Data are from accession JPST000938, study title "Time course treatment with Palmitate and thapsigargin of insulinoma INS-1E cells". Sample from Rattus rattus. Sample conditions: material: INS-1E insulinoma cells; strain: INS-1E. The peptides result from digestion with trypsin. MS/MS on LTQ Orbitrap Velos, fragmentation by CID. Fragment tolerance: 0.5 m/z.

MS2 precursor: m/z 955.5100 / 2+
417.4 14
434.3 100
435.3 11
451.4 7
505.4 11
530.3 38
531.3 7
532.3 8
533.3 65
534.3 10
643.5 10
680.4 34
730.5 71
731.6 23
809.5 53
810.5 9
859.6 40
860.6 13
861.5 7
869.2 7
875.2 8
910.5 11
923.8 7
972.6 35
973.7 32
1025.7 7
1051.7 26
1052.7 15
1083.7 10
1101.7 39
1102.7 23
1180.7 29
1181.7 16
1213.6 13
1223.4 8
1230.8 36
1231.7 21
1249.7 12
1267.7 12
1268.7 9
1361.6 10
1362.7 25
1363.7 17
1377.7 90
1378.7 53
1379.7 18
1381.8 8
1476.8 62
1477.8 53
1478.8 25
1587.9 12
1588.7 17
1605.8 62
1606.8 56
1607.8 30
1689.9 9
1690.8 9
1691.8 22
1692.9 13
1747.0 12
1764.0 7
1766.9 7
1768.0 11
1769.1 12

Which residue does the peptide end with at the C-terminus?
R (arginine).

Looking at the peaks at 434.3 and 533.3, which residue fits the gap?
The gap comes to 99.0. The residue that fits is valine (V), residue mass 99.1.

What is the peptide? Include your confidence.
(+304.21)-EVFEEIESILQNR
Confidence: confident

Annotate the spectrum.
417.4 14 y3
434.3 100 b1
435.3 11 b1+i
451.4 7 n/a
505.4 11 a2
530.3 38 y4
531.3 7 y4+i
532.3 8 n/a
533.3 65 b2
534.3 10 b2+i
643.5 10 y5
680.4 34 b3
730.5 71 y6
731.6 23 y6+i
809.5 53 b4
810.5 9 b4+i
859.6 40 y7
860.6 13 y7+i
861.5 7 n/a
869.2 7 n/a
875.2 8 n/a
910.5 11 a5
923.8 7 n/a
972.6 35 y8
973.7 32 n/a
1025.7 7 n/a
1051.7 26 b6
1052.7 15 b6+i
1083.7 10 n/a
1101.7 39 y9
1102.7 23 y9+i
1180.7 29 b7
1181.7 16 b7+i
1213.6 13 y10-17
1223.4 8 n/a
1230.8 36 y10
1231.7 21 y10+i
1249.7 12 b8-18
1267.7 12 b8
1268.7 9 b8+i
1361.6 10 n/a
1362.7 25 b9-18
1363.7 17 b9-18+i
1377.7 90 y11
1378.7 53 y11+i
1379.7 18 n/a
1381.8 8 n/a
1476.8 62 y12
1477.8 53 y12+i
1478.8 25 n/a
1587.9 12 n/a
1588.7 17 n/a
1605.8 62 n/a
1606.8 56 n/a
1607.8 30 n/a
1689.9 9 n/a
1690.8 9 n/a
1691.8 22 n/a
1692.9 13 n/a
1747.0 12 n/a
1764.0 7 n/a
1766.9 7 n/a
1768.0 11 n/a
1769.1 12 n/a

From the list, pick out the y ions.
y3, y4, y5, y6, y7, y8, y9, y10, y11 and y12.

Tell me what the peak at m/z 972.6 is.
The ion y8 accounts for m/z 972.6: the last 8 residues (IESILQNR), charge 1+.

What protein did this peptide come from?
Secernin 3 (Scrn3, A0A0G2K189, Rattus norvegicus), residues 378 to 390.